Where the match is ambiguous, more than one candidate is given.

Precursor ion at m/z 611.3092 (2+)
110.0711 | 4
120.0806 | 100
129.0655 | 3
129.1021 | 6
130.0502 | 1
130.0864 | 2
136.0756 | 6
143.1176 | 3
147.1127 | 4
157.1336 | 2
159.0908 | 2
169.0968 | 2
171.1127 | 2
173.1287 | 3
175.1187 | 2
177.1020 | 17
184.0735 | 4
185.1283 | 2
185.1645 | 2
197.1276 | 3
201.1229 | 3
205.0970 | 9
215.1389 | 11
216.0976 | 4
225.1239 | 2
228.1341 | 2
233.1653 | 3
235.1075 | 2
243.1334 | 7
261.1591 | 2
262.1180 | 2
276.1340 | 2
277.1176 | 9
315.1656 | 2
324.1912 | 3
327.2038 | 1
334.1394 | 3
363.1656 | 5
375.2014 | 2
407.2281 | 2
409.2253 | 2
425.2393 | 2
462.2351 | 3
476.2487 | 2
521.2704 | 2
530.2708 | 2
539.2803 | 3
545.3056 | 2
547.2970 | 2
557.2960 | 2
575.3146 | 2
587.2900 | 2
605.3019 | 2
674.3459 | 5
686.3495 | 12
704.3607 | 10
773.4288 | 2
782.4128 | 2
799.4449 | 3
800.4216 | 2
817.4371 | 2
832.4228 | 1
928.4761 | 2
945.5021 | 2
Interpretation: EFINTLQDNK (high, 98%)
Modified residues: none | Calculated mass: 1220.6037 Da | Explained intensity: 49% | Bond coverage: 5 of 9 | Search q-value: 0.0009 | Neutral mass: 1220.604 Da | Order not fixed by the main ion series: E1-F2, N4-T5, L6-D8
Interpreted peaks:
147.1127 → y(1)
261.1591 → y(2)
832.4228 → y(7)
945.5021 → y(8)
277.1176 → b(2)
605.3019 → b(5)
129.1021 → y(1)-18
130.0864 → y(1)-17
928.4761 → y(8)-17
587.2900 → b(5)-18
197.1276 → internal-TL-18
215.1389 → internal-TL
216.0976 → internal-NT
228.1341 → internal-IN
120.0806 → imm. F

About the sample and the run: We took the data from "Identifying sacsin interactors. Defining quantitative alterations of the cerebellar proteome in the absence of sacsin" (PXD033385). Species in the dataset: Homo sapiens and Mus musculus. Sample conditions: strain: C57BL/6; material: cerebellum; genotype: wild type; extract: whole tissue lysate (8 M urea); method: Orbitrap Exploris 480. The protease used was trypsin. Fragmentation type: HCD.